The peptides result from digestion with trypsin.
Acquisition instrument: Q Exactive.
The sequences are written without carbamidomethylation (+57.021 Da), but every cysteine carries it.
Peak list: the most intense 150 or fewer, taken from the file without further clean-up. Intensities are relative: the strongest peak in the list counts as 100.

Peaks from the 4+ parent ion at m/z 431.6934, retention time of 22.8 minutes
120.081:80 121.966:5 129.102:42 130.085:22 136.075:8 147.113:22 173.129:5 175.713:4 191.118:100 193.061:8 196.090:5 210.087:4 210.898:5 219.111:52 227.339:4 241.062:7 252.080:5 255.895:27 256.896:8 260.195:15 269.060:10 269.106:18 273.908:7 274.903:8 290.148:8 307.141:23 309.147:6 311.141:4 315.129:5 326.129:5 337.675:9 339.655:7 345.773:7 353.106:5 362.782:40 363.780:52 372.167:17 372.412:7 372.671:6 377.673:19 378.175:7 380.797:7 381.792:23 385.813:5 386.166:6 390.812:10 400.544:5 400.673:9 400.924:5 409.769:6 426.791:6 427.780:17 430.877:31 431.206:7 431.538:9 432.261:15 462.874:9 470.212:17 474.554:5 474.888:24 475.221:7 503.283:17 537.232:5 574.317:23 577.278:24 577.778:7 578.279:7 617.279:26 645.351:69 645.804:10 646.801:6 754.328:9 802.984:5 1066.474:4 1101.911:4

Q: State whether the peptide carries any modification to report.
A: No modification to report.

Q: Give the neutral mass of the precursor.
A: Computed: 1722.744 Da. Method: (m/z − 1.00728) × 4.

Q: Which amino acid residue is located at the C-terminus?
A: It is lysine (K).

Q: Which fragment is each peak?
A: {"147.11": "y1 +K", "307.14": "y2 +C", "470.21": "y3 +Y", "617.28": "y4 +F", "309.15": "y4^2", "754.33": "y5 +H", "377.67": "y5^2", "577.28": "y9^2", "645.80": "y10^2 +H", "474.55": "y11^3 +M", "537.23": "y13^3 +GM", "129.10": "y1-H2O", "130.09": "y1-NH3", "326.13": "int MHG", "120.08": "F immonium", "136.08": "Y immonium", "378.18": "y5^2 iso1", "577.78": "y9^2 iso1", "578.28": "y9^2 iso2"}

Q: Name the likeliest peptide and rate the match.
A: NGMMHGDKVHFYCK
How sure: 99%

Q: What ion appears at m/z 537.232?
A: m/z 537.232: y13^3, the last 13 residues (GMMHGDKVHFYCK), charge 3+.